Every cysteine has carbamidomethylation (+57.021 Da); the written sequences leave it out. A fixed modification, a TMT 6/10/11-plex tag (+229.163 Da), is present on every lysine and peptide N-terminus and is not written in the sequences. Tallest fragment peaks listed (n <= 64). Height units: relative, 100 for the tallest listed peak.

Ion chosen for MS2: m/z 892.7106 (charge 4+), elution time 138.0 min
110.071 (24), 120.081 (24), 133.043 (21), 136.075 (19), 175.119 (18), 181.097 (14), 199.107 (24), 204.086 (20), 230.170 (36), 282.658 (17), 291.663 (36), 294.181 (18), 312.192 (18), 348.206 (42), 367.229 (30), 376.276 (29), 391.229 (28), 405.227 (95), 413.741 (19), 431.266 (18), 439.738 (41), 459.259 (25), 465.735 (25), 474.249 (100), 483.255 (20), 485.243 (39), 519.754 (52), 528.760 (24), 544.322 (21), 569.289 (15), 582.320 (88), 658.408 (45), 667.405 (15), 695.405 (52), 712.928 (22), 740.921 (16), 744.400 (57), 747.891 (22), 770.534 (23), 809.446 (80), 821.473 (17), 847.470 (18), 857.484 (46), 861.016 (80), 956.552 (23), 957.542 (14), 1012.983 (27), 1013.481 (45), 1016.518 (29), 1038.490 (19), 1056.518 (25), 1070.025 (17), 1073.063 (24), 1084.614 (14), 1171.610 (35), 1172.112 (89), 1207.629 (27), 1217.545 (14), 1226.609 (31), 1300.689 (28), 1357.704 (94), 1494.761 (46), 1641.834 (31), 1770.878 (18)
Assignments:
- 175.119: y1+ +R
- 544.322: y4+ +QLQ
- 744.400: y6+ +AE
- 857.484: y7+ +L
- 956.552: y8+ +V
- 1084.614: y9+ +Q
- 1300.689: y11+ +SE
- 1357.704: y12+ +G
- 1494.761: y13+ +H
- 747.891: y13++
- 1641.834: y14+ +F
- 1770.878: y15+ +E
- 1171.610: y20++
- 367.229: b1+ +H
- 582.320: b3+ +SQ
- 291.663: b3++
- 695.405: b4+ +L
- 348.206: b4++
- 809.446: b5+ +N
- 405.227: b5++
- 485.243: b6++ +C
- 1056.518: b7+ +S
- 528.760: b7++
- 1226.609: b9+ +VA
- 282.658: b3-H2O++
- 1038.490: b7-H2O+
- 519.754: b7-H2O++
- 569.289: b8-H2O++
- 667.405: a4+
- 181.097: internal-PT-H2O
- 199.107: internal-PT
- 294.181: internal-PTL-H2O
- 312.192: internal-PTL
- 459.259: internal-PTLF
- 110.071: immonium H
- 120.081: immonium F
- 133.043: immonium C(cam)
- 230.170: intact tag
- 1172.112: y20++ 13C
Potential peptides:
1) HSQLNCSVAPTLFLEFHGSEQVLAEQLQR, 99%
Mods: only the fixed ones
Elemental formula: C154[13C]4H248N43[15N]O48S
Matched intensity: 66%
Observed mass: 3566.813 Da

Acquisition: Species sampled: Felis catus. Sample conditions: material: kidney medulla. The enzyme used for digestion was trypsin. MS instrument: Orbitrap Fusion Lumos.